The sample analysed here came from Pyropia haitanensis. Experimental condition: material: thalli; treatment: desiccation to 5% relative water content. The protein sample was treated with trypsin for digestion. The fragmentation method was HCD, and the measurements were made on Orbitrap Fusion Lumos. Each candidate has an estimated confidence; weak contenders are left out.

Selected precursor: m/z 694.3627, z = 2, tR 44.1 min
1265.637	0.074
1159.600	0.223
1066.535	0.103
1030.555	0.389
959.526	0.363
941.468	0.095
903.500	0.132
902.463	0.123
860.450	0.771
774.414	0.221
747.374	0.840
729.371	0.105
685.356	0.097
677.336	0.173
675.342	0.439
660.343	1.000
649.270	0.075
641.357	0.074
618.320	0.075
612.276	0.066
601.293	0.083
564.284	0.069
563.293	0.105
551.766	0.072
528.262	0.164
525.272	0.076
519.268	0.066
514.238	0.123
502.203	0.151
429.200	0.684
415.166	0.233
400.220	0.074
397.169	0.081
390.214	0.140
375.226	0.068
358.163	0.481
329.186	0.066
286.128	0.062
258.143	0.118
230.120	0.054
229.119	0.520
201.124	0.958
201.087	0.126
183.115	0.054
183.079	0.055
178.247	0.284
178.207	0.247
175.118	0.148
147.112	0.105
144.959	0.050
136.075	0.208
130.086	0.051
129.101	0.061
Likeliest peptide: DIEAVLSPGMEVK, probability 0.99
PTMs: none | Molecular formula: C60H102N14O21S | Calculated mass: 1386.7065 Da | Precursor mass error: +3.2 ppm | Share of listed intensity explained: 67% | Backbone bonds with an ion: 9 of 12 | Observed mass: 1386.711 Da | Stretches of unproven order: D1-I2, G9-M10, E11-V12
Annotated peaks: 129.10 y1-H2O+ | 130.09 y1-NH3+ | 147.11 y1+ | 183.08 EA-H2O internal | 201.09 EA internal | 201.12 a2+ | 229.12 b2+ | 358.16 b3+ | 375.23 y3+ | 415.17 PGME internal | 429.20 b4+ | 514.24 PGMEV internal | 528.26 b5+ | 563.29 y5+ | 641.36 b6+ | 660.34 y6+ | 685.36 precursor-H2O++ | 729.37 y7-H2O+ | 747.37 y7+ | 860.45 y8+ | 959.53 y9+ | 1030.56 y10+ | 1159.60 y11+